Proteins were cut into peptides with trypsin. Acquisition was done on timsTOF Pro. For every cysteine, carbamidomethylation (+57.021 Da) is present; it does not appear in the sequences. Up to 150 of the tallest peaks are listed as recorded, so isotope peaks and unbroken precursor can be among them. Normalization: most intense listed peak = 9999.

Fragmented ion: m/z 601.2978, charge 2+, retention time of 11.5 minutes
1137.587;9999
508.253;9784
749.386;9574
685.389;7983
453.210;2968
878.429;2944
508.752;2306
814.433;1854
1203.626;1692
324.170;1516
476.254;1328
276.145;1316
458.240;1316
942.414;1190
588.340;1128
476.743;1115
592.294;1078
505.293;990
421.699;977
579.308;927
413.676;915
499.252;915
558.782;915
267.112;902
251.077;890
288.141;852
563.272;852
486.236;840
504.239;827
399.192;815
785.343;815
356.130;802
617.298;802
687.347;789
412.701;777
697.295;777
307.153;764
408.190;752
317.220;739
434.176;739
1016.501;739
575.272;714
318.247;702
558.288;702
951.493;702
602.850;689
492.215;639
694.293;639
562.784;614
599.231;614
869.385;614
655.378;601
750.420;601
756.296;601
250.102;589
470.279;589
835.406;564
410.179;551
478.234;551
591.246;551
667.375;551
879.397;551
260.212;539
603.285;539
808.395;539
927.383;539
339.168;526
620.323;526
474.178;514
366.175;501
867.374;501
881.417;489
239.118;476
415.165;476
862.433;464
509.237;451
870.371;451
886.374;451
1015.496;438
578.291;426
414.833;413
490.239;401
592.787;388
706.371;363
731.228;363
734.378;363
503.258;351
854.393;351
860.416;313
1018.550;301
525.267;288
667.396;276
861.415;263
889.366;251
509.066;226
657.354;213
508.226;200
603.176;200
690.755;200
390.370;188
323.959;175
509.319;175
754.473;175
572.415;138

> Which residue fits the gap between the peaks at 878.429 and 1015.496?
The residue matching the gap of 137.067 is histidine (H), residue mass 137.059.

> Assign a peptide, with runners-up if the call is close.
SVHEPM(ox)STGLK
How sure: 0.99
Competing matches: none in contention

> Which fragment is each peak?
317.22: y3; 505.29: y5; 749.39: y7; 878.43: y8; 1015.50: y9; 508.25: y9^2+; 324.17: b3; 453.21: b4; 697.30: b6; 942.41: b9; 588.34: y6-64; 685.39: y7-64; 814.43: y8-64; 860.42: y8-18; 951.49: y9-64; 499.25: y9-18^2+; 867.37: b8-18; 592.29: prec-18^2+; 592.79: prec-17^2+; 603.29: internal-PM(ox)STGL; 508.75: y9^2+ 13C; 861.42: y8-18 13C

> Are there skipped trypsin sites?
None.

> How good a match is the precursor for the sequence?
A theoretical m/z of 601.2977 puts the error at +0.1 ppm.